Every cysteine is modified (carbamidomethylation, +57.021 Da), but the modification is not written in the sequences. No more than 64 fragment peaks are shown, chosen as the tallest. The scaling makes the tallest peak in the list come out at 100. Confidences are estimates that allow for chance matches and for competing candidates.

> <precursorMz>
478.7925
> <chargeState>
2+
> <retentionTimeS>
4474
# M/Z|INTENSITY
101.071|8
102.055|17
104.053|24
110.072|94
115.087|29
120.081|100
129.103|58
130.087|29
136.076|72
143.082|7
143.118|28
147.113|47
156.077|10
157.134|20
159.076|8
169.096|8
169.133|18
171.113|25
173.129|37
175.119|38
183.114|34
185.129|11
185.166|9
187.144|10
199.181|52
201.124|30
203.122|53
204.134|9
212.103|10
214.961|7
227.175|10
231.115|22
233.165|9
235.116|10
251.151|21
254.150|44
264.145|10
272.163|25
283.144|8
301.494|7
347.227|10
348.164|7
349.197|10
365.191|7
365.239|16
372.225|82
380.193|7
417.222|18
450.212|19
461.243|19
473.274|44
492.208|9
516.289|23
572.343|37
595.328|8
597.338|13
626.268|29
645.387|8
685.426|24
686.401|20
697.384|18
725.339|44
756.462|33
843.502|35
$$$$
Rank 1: LSALVTPAGK, 99%
Modified residues: none | Share of listed intensity explained: 35% | Bonds covered: 8 of 9 | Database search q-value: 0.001 | Measured neutral mass: 955.570 Da | Residues the ladder does not order: P7-A8
Fragment annotation: 372.23 = y4, 129.10 = y1-H2O, 147.11 = y1, 254.15 = b3-H2O, 473.27 = y5, 173.13 = a2, 572.34 = y6, 843.50 = y9, 183.11 = b2-H2O, 756.46 = y8, 201.12 = b2, 130.09 = y1-NH3, 272.16 = b3, 685.43 = y7, 204.13 = y2

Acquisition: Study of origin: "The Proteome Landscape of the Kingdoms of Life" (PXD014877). Sample conditions: organism: Gallus gallus; fraction: high-pH fraction 7. Proteins were cut into peptides with trypsin. The spectra come from Q Exactive, and fragmentation was by HCD.